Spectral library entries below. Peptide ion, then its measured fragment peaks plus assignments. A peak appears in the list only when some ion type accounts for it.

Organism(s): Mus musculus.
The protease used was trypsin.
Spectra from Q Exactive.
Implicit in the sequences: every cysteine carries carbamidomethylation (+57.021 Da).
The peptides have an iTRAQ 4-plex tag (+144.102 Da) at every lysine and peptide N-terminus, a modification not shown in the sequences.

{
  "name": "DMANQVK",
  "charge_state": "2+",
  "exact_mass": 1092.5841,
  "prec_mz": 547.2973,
  "masses": [145.109,243.109,260.136,291.215,363.182,390.283,391.177,434.219,462.214,500.332,501.315,518.342,538.292,538.787,576.257,615.359,632.385,676.320,703.422,704.316,803.385,834.463],
  "heights": [19,6,44,100,8,31,19,6,21,6,13,7,4,13,21,6,20,5,18,21,5,19],
  "label": ["cleaved tag","int NQ","b1","y1","a2","y2","b2","a3","b3","y3-H2O","y3-NH3","y3","precursor-H2O^2","precursor-NH3^2","b4","y4-NH3","y4","a5","y5","b5","b6","y6"]
}
Confidence in the match: secure

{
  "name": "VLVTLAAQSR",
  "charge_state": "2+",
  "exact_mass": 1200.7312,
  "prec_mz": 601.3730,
  "masses": [145.108,158.093,175.119,200.103,215.139,216.182,244.178,245.124,262.151,286.176,296.197,314.207,329.267,357.262,373.183,428.335,444.221,456.331,461.246,515.257,532.284,539.368,557.378,645.368,652.452,670.464,728.404,741.499,746.416,845.485,940.556,958.568],
  "heights": [58,7,25,4,3,19,33,8,5,5,4,4,4,33,6,9,5,20,10,4,24,15,8,26,5,5,4,7,87,63,4,100],
  "label": ["cleaved tag","y1-NH3","y1","int AQ","int TL","a1","b1","y2-NH3","y2","int TLA","int LVT-H2O","int LVT","a2","b2","y3-NH3","a3","y4-NH3","b3","y4","y5-NH3","y5","b4-H2O","b4","y6","b5-H2O","b5","y7-H2O","b6","y7","y8","y9-H2O","y9"]
}
Confidence in the match: secure

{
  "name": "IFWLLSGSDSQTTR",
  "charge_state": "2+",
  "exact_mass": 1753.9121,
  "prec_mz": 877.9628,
  "masses": [112.087,120.080,145.108,158.092,159.092,175.119,203.102,216.097,230.198,258.193,259.139,272.174,276.166,300.170,306.159,317.145,334.155,347.118,360.186,377.212,405.262,447.238,505.271,560.321,563.345,573.334,574.292,591.341,592.303,676.431,704.426,794.362,817.504,834.360,851.385,920.402,921.390,938.417,1033.489,1051.500,1146.578,1164.585,1350.661,1497.736],
  "heights": [4,6,73,12,21,42,4,8,21,45,6,6,10,4,7,4,19,10,10,7,50,10,4,4,59,7,7,33,100,5,23,7,4,4,21,8,6,61,8,64,4,43,22,23],
  "label": ["immonium R-NH3","immonium F","cleaved tag","y1-NH3","immonium W","y1","int TT","int SQ","a1","b1","y2-NH3","int WL-CO","y2","int WL","int FW-CO","int SQT","int FW","int SGSD","y3-NH3","y3","b2","int FWL","y4","int FWLL","a3","b3-H2O","y5-H2O","b3","y5","a4","b4","y7","b5","y8-NH3","y8","y9-H2O","y9-NH3","y9","y10-H2O","y10","y11-H2O","y11","y12","y13"]
}
Confidence in the match: secure

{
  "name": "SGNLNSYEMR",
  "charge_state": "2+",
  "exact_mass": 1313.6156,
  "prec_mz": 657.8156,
  "masses": [112.087,136.076,145.108,158.092,175.119,204.145,232.140,289.133,289.161,293.112,306.159,375.211,403.206,435.198,488.295,516.289,598.266,630.332,648.810,649.298,685.297,699.355,717.365,782.317,799.341,912.425,1009.461,1026.464,1083.490],
  "heights": [8,29,46,28,100,19,23,17,8,7,70,10,42,9,15,17,7,19,6,9,18,14,18,10,25,15,10,7,41],
  "label": ["immonium R-NH3","immonium Y","cleaved tag","y1-NH3","y1","a1","b1","y2-NH3","b2","int YE","y2","a3","b3","y3","a4","b4","y4","b5","precursor-H2O^2","precursor-NH3^2","y5","b6-H2O","b6","y6-NH3","y6","y7","b8","y8","y9"]
}
Confidence in the match: secure